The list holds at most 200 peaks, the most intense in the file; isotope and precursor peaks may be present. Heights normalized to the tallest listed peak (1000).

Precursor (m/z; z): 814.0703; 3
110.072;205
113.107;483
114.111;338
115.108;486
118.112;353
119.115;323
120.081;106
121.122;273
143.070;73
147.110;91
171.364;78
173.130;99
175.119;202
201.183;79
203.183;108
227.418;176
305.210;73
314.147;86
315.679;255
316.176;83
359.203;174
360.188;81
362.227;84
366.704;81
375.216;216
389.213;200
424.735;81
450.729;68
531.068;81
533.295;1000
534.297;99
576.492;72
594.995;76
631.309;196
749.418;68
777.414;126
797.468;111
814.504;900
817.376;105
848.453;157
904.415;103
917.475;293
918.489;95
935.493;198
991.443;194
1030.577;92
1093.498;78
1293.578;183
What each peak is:
- 175.12: y1 +R
- 359.20: y3 +PS
- 631.31: y6 +GSQ
- 817.38: y8 +GE
- 904.42: y9 +S
- 991.44: y10 +S
- 1293.58: y13 +SNT
- 362.23: b1 +[iTRAQ8plex]-G
- 533.30: b3 +GN
- 777.41: b5 +PF
- 848.45: b6 +A
- 935.49: b7 +S
- 917.48: b7-H2O
- 1030.58: b8-H2O
- 749.42: a5
- 305.21: whole tag
- 113.11: reporter ion
- 114.11: reporter ion
- 115.11: reporter ion
- 118.11: reporter ion
- 119.12: reporter ion
- 121.12: reporter ion
- 534.30: b3 isotope
Proposed sequence: [iTRAQ8plex]-GGNPFASLVSNTSSGEGSQPSR [confident, 99%]
Modifications: an iTRAQ 8-plex tag on the N-terminus | Molecular formula: C94[13C]7H162N31[15N]O38 | Mass error: -1.7 ppm | Share of listed intensity explained: 61% | Protein match: Ubiquilin 1 (UBQLN1, A0A452EQB9) | Residues: 292-313 | Species: Capra hircus | Precursor neutral mass: 2439.189 Da | Specificity: one end was not made by the enzyme

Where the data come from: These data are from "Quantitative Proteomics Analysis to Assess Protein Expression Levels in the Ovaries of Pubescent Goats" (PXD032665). Taxon: Capra hircus. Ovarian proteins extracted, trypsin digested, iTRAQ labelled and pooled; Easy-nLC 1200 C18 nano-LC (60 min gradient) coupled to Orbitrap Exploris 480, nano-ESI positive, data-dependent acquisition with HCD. Recorded for this sample: strain: Anhui white goat; material: ovary; itraq mix: prepubertal and pubertal ovaries. For digestion, trypsin was used.